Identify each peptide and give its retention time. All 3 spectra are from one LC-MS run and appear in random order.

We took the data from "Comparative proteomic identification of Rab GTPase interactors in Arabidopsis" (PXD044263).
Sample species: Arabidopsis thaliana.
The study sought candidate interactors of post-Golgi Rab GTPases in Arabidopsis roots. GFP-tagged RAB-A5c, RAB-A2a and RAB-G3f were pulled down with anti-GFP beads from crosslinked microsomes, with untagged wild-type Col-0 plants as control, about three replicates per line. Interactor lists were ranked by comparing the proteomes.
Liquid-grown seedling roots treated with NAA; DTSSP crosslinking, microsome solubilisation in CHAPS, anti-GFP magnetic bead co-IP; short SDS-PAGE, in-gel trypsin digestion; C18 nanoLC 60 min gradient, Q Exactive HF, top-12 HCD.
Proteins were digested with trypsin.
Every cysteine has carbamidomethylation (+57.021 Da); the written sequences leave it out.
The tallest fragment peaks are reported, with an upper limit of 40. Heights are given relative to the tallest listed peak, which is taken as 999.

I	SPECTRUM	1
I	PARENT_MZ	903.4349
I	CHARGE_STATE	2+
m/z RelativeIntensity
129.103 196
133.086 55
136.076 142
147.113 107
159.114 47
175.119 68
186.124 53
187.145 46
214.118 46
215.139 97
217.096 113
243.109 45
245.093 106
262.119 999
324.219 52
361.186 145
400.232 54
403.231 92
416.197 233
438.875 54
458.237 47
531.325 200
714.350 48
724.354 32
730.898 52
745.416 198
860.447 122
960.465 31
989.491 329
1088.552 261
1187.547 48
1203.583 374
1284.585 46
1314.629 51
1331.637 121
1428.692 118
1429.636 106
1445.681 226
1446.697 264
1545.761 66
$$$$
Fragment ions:
129.103 y1-H2O
147.113 y1
186.124 int. NV-CO
214.118 int. NV
243.109 int. NQ
245.093 b2-NH3
262.119 b2
361.186 b3
531.325 y4
714.350 y12-H2O^2
745.416 y6
860.447 y7
989.491 y8
1088.552 y9
1203.583 y10
1314.629 y11-NH3
1331.637 y11
1445.681 y12
1446.697 y12 13C
Best hit: FNVNQDVEDVDRIDK (firm)
RT (min): 60.2

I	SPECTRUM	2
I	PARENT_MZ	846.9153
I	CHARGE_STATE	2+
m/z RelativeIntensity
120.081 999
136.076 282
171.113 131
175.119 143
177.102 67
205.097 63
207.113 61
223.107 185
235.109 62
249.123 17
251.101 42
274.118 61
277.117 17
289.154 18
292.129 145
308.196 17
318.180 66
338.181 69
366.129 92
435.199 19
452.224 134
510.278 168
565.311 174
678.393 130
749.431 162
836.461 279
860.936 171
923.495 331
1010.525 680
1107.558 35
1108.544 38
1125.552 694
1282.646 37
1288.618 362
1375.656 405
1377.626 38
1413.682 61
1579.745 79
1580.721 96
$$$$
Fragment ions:
120.081 imm(F)
136.076 imm(Y)
171.113 b2
175.119 y1
177.102 int. GF-CO
205.097 int. GF
207.113 int. FS-CO
223.107 int. SY-CO
235.109 int. FS
251.101 int. SY
274.118 int. GFS-H2O
292.129 int. GFS
318.180 b3
338.181 y2
366.129 int. SYD
435.199 y3-NH3
452.224 y3
565.311 y4
678.393 y5
749.431 y6
836.461 y7
923.495 y8
1010.525 y9
1125.552 y10
1288.618 y11
1375.656 y12
1579.745 y14
Best hit: IGFSYDSSSALLNYR (firm)
RT (min): 79.8

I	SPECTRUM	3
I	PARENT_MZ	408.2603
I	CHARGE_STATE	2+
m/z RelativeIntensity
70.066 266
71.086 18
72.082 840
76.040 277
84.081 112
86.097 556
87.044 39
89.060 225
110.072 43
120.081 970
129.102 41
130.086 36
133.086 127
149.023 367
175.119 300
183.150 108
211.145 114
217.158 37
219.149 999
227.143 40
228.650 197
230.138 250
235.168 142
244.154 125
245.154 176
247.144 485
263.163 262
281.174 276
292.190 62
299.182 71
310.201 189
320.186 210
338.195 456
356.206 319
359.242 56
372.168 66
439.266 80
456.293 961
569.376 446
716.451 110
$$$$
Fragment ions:
70.066 imm(P)
72.082 imm(V)
86.097 imm(L/I)
120.081 imm(F)
175.119 y1
183.150 int. LP-CO
211.145 int. LP
219.149 a2
228.650 y4^2
247.144 b2
359.242 y3
439.266 b4-H2O
456.293 y4
569.376 y5
716.451 y6
Best hit: VFLPLAR (firm)
RT (min): 57.7